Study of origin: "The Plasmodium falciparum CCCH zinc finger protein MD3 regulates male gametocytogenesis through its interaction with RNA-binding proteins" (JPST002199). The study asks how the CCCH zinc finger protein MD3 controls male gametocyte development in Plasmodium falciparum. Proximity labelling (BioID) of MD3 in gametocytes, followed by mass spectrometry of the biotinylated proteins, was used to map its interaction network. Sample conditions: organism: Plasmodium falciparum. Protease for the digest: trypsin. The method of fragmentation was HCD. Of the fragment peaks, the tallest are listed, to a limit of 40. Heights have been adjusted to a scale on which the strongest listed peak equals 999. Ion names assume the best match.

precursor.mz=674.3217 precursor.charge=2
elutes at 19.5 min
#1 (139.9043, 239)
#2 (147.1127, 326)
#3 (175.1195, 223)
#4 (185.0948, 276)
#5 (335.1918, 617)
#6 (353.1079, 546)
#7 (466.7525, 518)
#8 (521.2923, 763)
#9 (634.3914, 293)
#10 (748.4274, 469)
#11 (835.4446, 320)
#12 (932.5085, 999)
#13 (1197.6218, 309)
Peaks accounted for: y9 932.5085, y5 521.2923, y3 335.1918, y9^2 466.7525, y7 748.4274, y1 147.1127, y8 835.4446
Sequences that fit:
1. EGDNPSNISVSTK (prob. 99%)
Mods: none; Molecular formula: C54H90N16O24; Residues the ladder does not order: E1-N4, N7-I8, S9-V10, S11-T12